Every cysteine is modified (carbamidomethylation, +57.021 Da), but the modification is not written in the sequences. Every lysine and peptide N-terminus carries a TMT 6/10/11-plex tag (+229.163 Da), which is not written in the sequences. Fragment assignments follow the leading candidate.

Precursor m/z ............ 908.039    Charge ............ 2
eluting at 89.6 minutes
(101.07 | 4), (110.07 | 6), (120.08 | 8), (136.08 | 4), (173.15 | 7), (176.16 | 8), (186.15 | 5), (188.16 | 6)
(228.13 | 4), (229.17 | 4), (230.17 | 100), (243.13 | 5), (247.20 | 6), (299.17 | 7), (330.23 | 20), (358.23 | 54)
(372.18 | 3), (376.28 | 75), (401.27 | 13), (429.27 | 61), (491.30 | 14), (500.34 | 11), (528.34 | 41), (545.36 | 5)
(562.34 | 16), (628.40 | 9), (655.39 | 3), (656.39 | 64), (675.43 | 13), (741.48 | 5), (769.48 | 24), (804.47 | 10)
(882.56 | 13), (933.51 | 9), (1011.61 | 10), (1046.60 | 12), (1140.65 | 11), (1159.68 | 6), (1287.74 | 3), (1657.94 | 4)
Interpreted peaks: imm Q (101.07); int(VQ) (228.13); tag ion (230.17); int(LE) (243.13); int(AVQ) (299.17); a1 (330.23); b1 (358.23); int(LEE) (372.18); y1 (376.28); a2 (401.27); b2 (429.27); y2 (491.30); a3 (500.34); b3 (528.34); y3 (562.34); a4 (628.40); b4 (656.39); y4 (675.43); a5 (741.48); b5 (769.48); y5 (804.47); b6 (882.56); y6 (933.51); b7 (1011.61); y7 (1046.60); b8 (1140.65); y8 (1159.68); y9 (1287.74)
Ranking:
#1 QAVQILEELADK (0.99)
Mods: only the fixed ones
Calculated monoisotopic mass: 1814.0555 Da
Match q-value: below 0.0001
Source protein: Endophilin-A2 (Sh3gl1, Q62419)
Residues: 228-239
Species: Mus musculus
Precursor neutral mass: 1814.063 Da

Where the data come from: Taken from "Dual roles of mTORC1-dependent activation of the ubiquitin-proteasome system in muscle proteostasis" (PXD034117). The sample was taken from Mus musculus. Protease used: trypsin. The instrument was Q Exactive HF.